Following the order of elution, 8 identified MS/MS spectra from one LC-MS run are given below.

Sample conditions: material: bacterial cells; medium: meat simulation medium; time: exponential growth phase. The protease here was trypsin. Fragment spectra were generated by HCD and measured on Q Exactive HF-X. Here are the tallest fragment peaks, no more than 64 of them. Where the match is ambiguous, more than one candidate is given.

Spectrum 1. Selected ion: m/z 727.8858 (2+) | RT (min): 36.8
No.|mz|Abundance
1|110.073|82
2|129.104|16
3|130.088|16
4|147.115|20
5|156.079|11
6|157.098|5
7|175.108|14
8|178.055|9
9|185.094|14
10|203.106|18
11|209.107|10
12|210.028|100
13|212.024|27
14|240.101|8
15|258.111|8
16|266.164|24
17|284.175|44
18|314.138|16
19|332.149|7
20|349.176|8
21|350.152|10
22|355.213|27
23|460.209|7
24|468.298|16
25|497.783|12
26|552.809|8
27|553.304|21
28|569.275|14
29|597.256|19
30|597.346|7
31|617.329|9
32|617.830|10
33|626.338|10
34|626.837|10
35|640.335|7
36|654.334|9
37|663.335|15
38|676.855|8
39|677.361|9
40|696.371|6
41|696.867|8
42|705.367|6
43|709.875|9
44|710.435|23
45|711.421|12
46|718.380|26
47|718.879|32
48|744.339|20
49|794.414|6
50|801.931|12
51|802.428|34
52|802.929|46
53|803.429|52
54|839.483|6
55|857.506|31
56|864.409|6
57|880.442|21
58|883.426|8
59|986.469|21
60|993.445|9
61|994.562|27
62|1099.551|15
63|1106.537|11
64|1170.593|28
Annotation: 110.073 [immonium H]; 284.175 [y2+]; 718.879 [p-NH3++]; 857.506 [y7+]; 1170.593 [b10+]; 355.213 [y3+]; 994.562 [y8+]; 718.380 [p-H2O++]; 266.164 [y2-H2O+]; 710.435 [y6+]; 986.469 [b8+]; 553.304 [y9-NH3++]; 147.115 [y1+]; 744.339 [b6+]; 203.106 [b2+]; 468.298 [y4+]; 130.088 [y1-NH3+]; 129.104 [y1-H2O+]; 314.138 [b3-H2O+]; 1099.551 [b9+]; 185.094 [b2-H2O+]; 175.108 [a2+]; 497.783 [y8++]; 626.837 [y10++ M+1]; 626.338 [y10++]; 209.107 [int AH]; 617.830 [y10-NH3++]; 677.361 [y11++ M+1]; 654.334 [b11++]; 617.329 [y10-H2O++]; 258.111 [int EQ]; 240.101 [int EQ-H2O]; 676.855 [y11++]; 552.809 [y9-H2O++]; 332.149 [b3+]; 460.209 [b4+]; 597.346 [y5+]; 839.483 [y7-H2O+]
Top candidate: TTEQHFLEIAHK at M+1
Est. probability: 0.99
From protein: ArgE/DapE family deacylase (KII88_01210, A0AB35FXL8); Order not fixed by the main ion series: none

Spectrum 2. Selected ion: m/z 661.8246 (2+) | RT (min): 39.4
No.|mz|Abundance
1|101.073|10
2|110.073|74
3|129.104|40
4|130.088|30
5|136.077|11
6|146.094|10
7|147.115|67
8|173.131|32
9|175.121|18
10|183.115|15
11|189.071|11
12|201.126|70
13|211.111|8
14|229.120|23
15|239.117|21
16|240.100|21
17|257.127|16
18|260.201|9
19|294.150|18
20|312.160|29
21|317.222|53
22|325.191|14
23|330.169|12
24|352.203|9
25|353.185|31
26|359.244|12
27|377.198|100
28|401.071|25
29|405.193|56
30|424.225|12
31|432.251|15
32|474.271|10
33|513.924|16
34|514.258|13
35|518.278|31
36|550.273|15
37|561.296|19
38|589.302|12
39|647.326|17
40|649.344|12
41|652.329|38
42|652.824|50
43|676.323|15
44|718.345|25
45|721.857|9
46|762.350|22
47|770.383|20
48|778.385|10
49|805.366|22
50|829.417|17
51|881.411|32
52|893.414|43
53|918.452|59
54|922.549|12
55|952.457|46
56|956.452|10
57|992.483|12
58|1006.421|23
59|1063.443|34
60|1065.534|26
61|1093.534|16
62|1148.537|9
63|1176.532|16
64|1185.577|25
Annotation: 377.198 [a4+]; 110.073 [immonium H]; 147.115 [y1+]; 918.452 [y8+]; 405.193 [b4+]; 317.222 [y3+]; 129.104 [y1-H2O+]; 1063.443 [b10+]; 518.278 [b5+]; 130.088 [y1-NH3+]; 1185.577 [y11+]; 1006.421 [b9+]; 805.366 [y7+]; 762.350 [b7+]; 561.296 [y5+]; 647.326 [b6+]; 1176.532 [b11+]; 432.251 [y4+]; 676.323 [y6+]; 1148.537 [a11+]; 260.201 [y2+]
Top candidate: HD[-18.0106]GILEDEDGIK
Est. probability: 0.85
Precursor error: +14.8 ppm; From protein: Aldehyde-alcohol dehydrogenase (adhE, A0ABS7V234); Order not fixed by the main ion series: D2-I4

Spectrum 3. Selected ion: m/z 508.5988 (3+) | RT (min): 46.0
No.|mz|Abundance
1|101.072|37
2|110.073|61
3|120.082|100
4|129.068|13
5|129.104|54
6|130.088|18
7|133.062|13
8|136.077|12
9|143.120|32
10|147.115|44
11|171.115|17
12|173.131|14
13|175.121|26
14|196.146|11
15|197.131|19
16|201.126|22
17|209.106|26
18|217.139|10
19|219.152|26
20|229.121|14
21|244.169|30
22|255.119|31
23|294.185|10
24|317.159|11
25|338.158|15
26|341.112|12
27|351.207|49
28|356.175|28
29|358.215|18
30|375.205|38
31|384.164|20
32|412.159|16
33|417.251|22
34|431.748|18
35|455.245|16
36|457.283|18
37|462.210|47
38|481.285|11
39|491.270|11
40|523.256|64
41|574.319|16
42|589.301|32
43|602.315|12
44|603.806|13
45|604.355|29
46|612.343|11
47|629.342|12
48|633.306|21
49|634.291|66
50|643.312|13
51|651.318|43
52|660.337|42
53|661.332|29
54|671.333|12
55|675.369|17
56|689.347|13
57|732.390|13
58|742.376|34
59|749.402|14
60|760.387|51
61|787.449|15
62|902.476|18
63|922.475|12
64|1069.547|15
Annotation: 120.082 [immonium F]; 634.291 [y6-NH3+]; 523.256 [y5+]; 110.073 [immonium H]; 129.104 [y1-H2O+]; 760.387 [b7+]; 351.207 [y3+]; 147.115 [y1+]; 651.318 [y6+]; 101.072 [immonium Q]; 742.376 [b7-H2O+]; 356.175 [int FAH]; 209.106 [int AH]; 219.152 [a2+]; 633.306 [y6-H2O+]; 130.088 [y1-NH3+]; 455.245 [b4+]; 574.319 [a5+]; 1069.547 [y10+]; 689.347 [b6+]; 603.806 [y11++]; 732.390 [a7+]; 602.315 [b5+]; 922.475 [y9+]; 671.333 [b6-H2O+]; 317.159 [y6-H2O++]; 294.185 [y2+]
Top candidate: VFAHFSAIQGDGFK
Est. probability: 0.99
Precursor error: +11.6 ppm; From protein: Cold-shock protein (KII88_07250, A0AB35G037); Order not fixed by the main ion series: V1-A3, G10-D11

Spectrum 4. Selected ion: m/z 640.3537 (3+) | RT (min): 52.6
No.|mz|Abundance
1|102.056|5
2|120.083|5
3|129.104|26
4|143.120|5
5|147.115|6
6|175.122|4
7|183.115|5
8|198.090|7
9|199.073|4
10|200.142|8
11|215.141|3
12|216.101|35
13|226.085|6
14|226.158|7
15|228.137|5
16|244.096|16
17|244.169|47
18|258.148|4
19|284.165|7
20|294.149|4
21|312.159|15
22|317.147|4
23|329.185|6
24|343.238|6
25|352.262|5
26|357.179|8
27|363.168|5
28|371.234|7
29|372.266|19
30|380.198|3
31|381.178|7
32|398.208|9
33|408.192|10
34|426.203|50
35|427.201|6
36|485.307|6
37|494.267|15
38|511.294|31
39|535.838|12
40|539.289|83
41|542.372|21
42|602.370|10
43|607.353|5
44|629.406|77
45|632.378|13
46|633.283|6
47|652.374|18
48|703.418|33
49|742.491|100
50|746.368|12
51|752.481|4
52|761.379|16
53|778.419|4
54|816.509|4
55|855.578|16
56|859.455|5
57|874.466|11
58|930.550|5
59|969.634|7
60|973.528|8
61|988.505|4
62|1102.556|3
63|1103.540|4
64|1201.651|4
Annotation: 703.418 [y6+]; 746.368 [b6+]; 602.370 [y5+]; 633.283 [b5+]; 930.550 [y8+]; 859.455 [b7+]; 102.056 [immonium E]; 175.122 [y1+]; 816.509 [y7+]; 988.505 [b8+]; 317.147 [b5++]; 1102.556 [b9+]
Top candidate: M[+15.9949]RQNSILENITSVQLR at M+1
Est. probability: 0.90
From protein: Large ribosomal subunit protein bL19 (rplS, A0AB35FYD0); Order not fixed by the main ion series: M1-S5, S12-L15

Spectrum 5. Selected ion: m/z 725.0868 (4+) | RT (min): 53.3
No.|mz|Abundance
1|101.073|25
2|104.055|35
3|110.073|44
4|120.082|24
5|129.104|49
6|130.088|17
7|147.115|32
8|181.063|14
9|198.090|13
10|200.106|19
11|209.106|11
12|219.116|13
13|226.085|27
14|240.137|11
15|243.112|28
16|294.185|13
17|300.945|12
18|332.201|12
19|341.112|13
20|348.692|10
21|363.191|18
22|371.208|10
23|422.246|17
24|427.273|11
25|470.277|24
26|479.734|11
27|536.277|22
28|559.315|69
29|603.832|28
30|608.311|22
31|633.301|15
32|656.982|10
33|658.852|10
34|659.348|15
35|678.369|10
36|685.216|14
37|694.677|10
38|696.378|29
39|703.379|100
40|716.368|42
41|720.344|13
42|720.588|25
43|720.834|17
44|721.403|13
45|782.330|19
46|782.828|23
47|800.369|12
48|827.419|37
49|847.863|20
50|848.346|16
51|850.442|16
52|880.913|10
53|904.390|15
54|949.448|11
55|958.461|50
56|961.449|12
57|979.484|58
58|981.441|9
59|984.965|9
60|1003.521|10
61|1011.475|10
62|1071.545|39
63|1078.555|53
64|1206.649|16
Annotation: 559.315 [y5+]; 958.461 [y8+]; 129.104 [y1-H2O+]; 110.073 [immonium H]; 1071.545 [y9+]; 827.419 [y7+]; 104.055 [immonium M]; 147.115 [y1+]; 696.378 [y6+]; 243.112 [b2+]; 226.085 [b2-NH3+]; 101.073 [a1+]; 782.828 [b15-NH3++]; 536.277 [y9++]; 782.330 [b15-H2O++]; 363.191 [y3+]; 130.088 [y1-NH3+]; 848.346 [b16-NH3++]; 633.301 [y17+++]; 904.390 [b17-H2O++]; 685.216 [b6-NH3+]; 341.112 [b3-NH3+]; 479.734 [y8++]; 209.106 [int AH]; 949.448 [y17++]; 348.692 [y6++]; 656.982 [y18+++]; 678.369 [y6-H2O+]; 694.677 [y19+++]; 880.913 [y16++]; 984.965 [y18++]; 981.441 [b9-H2O+]
Top candidate: QNDDNDLIAHSDADGMILMMHPVSEK at M+1
Est. probability: 0.85
Order not fixed by the main ion series: Q1-N2, D3-L7, S11-I17, P22-V23, S24-E25

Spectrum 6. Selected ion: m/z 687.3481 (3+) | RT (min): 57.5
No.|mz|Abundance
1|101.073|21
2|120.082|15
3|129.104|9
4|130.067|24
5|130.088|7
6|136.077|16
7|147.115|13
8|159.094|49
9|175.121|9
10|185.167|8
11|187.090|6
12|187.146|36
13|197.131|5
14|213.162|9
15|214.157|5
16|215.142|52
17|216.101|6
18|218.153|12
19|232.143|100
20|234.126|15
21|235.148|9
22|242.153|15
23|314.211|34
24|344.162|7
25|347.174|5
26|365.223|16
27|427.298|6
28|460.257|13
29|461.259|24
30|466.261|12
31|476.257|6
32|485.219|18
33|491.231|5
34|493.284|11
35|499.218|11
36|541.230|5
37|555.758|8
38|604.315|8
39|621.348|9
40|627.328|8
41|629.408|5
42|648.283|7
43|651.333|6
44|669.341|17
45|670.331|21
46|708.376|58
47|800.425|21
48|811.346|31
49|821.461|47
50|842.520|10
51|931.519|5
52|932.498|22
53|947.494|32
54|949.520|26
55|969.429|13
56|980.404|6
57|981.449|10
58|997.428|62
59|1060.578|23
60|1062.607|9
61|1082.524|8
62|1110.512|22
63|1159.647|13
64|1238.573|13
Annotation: 997.428 [b7+]; 708.376 [y6+]; 159.094 [immonium W]; 821.461 [y7+]; 811.346 [b6+]; 949.520 [y8+]; 1110.512 [b8+]; 932.498 [y8-NH3+]; 101.073 [immonium Q]; 365.223 [y3+]; 136.077 [immonium Y]; 242.153 [int LQ]; 120.082 [immonium F]; 234.126 [a2+]; 1238.573 [b9+]; 147.115 [y1+]; 969.429 [a7+]; 466.261 [y8-H2O++]; 218.153 [y2+]; 499.218 [b7++]; 493.284 [y4+]; 621.348 [y5+]; 129.104 [y1-H2O+]; 1062.607 [y9+]; 555.758 [b8++]; 1082.524 [a8+]; 604.315 [y5-NH3+]; 130.088 [y1-NH3+]; 344.162 [int SQQ]; 648.283 [b5+]; 216.101 [int SQ]; 476.257 [y4-NH3+]; 980.404 [b7-NH3+]; 931.519 [y8-H2O+]; 214.157 [int LQ-CO]; 347.174 [int QFA]; 491.231 [int SQQF]
Top candidate: NFDRDYWLQLSQQFAK at M+1
Est. probability: 0.99
From protein: HAD-IC family P-type ATPase (KII88_06165, A0AB35FZG1); Order not fixed by the main ion series: N1-D5

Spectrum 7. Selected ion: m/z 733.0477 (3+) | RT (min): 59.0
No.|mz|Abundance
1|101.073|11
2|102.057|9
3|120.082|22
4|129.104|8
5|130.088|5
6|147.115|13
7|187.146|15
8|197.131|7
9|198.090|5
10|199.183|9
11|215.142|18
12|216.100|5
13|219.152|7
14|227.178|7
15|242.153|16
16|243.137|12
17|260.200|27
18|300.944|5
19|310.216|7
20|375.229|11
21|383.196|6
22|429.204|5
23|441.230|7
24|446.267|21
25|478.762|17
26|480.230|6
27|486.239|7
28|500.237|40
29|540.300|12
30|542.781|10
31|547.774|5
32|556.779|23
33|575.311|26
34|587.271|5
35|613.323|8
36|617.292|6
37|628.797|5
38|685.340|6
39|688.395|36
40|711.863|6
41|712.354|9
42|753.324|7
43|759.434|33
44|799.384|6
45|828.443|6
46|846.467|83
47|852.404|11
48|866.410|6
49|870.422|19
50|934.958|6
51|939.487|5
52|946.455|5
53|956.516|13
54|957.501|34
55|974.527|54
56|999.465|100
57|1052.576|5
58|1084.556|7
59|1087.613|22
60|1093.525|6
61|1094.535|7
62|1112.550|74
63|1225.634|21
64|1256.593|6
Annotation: 120.082 [immonium F]; 215.142 [b2+]; 187.146 [a2+]; 101.073 [immonium Q]; 102.057 [immonium E]; 197.131 [b2-H2O+]; 310.216 [b3-H2O+]; 1094.535 [y9+ M+1]; 685.340 [y11++]; 617.292 [y5+]; 480.230 [y4+]; 1093.525 [y9+]; 934.958 [y15++]; 1256.593 [y10+]; 946.455 [y8+]; 628.797 [y10++]
Top candidate: LTIEEQILYFSELHGM[+15.9949]TR at M+1
Est. probability: 0.90
Order not fixed by the main ion series: L1-T2, E4-I7, S11-L13, G15-R18

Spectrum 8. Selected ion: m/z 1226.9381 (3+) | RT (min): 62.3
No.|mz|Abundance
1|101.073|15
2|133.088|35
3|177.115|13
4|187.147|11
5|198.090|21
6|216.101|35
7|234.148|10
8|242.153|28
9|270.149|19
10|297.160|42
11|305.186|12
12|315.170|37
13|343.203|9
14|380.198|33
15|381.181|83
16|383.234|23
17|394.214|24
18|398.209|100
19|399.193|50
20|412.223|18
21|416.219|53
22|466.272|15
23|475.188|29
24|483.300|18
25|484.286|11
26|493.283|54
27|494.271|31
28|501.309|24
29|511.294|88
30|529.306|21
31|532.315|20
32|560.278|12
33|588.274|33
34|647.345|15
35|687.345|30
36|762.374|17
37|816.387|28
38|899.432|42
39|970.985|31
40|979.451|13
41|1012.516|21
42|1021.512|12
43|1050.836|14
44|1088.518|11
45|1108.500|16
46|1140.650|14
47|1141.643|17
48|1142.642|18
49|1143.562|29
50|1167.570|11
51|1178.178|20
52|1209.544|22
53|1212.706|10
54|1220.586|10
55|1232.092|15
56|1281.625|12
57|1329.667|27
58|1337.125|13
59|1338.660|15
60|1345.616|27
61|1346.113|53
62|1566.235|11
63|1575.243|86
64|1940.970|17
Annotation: 398.209 [b4-H2O+]; 511.294 [b5-H2O+]; 1575.243 [y28++]; 416.219 [b4+]; 399.193 [b4-NH3+]; 899.432 [y8+]; 297.160 [b3-H2O+]; 315.170 [b3+]; 216.101 [b2+]; 588.274 [int PDFDL]; 970.985 [y18++]; 687.345 [int PDFDLV]; 1143.562 [y10+]; 475.188 [int PDFD]; 242.153 [int QI]; 1329.667 [y12+]; 501.309 [a5+]; 198.090 [b2-H2O+]; 1012.516 [y9+]; 529.306 [b5+]; 532.315 [y5+]; 270.149 [int TPA]; 1940.970 [y18+]; 762.374 [y7+]; 647.345 [y6+]; 1232.092 [y22++]; 101.073 [a1+]; 1021.512 [y19++]; 305.186 [y3+]; 1281.625 [y23++]; 1167.570 [y21++]; 234.148 [y2+]
Top candidate: QSVTIPDFDLVEYETPASDQISVMIHDDNLASK at M+1
Est. probability: 0.99
From protein: Phenylalanine--tRNA ligase beta subunit (pheT, A0AB35FXQ7); Order not fixed by the main ion series: Q1-S2, P6-L10, Y13-E14, P16-I21, S22-V23, N29-L30, S32-K33